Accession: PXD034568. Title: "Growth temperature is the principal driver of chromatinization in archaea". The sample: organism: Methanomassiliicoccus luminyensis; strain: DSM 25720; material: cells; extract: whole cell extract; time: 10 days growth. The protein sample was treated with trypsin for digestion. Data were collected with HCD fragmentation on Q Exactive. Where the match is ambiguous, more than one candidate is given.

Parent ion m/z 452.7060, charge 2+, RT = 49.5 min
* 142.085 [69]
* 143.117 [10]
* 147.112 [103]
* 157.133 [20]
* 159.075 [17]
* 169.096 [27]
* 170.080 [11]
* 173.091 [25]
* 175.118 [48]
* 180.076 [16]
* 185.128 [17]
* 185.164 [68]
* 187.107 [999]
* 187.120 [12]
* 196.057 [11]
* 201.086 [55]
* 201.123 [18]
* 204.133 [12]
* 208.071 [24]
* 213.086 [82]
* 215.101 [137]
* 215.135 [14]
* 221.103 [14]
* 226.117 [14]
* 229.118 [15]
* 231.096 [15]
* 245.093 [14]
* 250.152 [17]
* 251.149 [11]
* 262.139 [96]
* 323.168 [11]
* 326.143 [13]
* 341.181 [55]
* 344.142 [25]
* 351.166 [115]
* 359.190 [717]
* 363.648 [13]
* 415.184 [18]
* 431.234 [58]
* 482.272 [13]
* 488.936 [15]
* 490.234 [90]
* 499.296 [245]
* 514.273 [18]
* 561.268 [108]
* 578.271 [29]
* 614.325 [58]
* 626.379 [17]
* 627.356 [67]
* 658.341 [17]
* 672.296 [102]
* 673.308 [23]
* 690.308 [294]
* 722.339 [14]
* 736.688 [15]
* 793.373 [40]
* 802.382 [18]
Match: DVEAMPDK
Confidence: almost certain, 98%
Mods: none
Chemical formula: C37H61N9O15S
Error: -3.7 ppm
Cleavages seen: 6 of 7
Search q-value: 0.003
Protein match: Methyl-viologen-reducing hydrogenase subunit G (MMINT_04830, R9T554)
Residues: 50-57
Precursor neutral mass: 903.397 Da
Explained peaks: 187.107 (a2), 359.190 (y3), 690.308 (y6), 215.101 (b2), 561.268 (y5), 147.112 (y1), 672.296 (y6-18), 262.139 (y2), 490.234 (y4), 213.086 (internal PD), 201.086 (internal EA), 341.181 (y3-18), 173.091 (internal EA-28), 344.142 (b3), 415.184 (b4), 201.123 (internal VE-28), 229.118 (internal VE)